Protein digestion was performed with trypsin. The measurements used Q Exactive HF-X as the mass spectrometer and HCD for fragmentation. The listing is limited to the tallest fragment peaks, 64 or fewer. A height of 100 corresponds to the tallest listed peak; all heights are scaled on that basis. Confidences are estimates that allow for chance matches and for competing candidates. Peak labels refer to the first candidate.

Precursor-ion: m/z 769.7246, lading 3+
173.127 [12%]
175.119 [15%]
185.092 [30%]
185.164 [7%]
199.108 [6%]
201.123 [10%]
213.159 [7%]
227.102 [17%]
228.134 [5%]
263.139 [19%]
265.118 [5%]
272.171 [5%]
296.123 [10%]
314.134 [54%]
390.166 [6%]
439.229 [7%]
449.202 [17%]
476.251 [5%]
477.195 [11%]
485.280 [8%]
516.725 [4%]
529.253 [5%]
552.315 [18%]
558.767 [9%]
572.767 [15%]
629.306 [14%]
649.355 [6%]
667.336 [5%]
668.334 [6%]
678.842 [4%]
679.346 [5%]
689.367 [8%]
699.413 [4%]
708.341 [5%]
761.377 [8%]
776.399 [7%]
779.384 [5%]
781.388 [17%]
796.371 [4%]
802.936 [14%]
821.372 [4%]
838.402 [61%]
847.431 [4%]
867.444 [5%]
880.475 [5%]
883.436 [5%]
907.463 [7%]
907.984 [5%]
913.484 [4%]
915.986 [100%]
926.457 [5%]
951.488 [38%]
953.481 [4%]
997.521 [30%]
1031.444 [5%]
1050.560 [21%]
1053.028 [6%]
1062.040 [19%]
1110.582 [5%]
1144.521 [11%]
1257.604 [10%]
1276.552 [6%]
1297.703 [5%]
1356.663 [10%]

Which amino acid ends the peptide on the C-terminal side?
Arginine [R].

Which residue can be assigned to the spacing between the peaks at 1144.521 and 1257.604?
Observed 113.083, residue mass 113.084, matched to leucine or isoleucine (L/I).

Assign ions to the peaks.
175.119 y1 | 185.092 b2 | 185.164 IV-CO internal | 199.108 PE-CO internal | 213.159 IV internal | 227.102 PE internal | 265.118 TY internal | 296.123 b3-H2O | 314.134 b3 | 390.166 PEY internal | 439.229 y3 | 449.202 a4 | 476.251 y8++ | 477.195 b4 | 552.315 y4 | 572.767 b10++ | 629.306 b11++ | 667.336 y5 | 668.334 PEGRDI internal | 678.842 b12++ | 679.346 b12++ isotope | 781.388 y6 | 802.936 y14++ | 821.372 y7-NH3 | 838.402 y7 | 907.463 y16-NH3++ | 915.986 y16++ | 926.457 b17-NH3++ | 951.488 y8 | 997.521 y17++ | 1031.444 b9 | 1050.560 y9 | 1053.028 y18-H2O++ | 1062.040 y18++ | 1110.582 y19++ | 1144.521 b10 | 1257.604 b11 | 1356.663 b12

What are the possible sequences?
{"SPEYPEGRDIIVIGNDITYR": "99%"}

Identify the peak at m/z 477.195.
m/z 477.195 = b4; the first 4 residues (SPEY), charge 1+.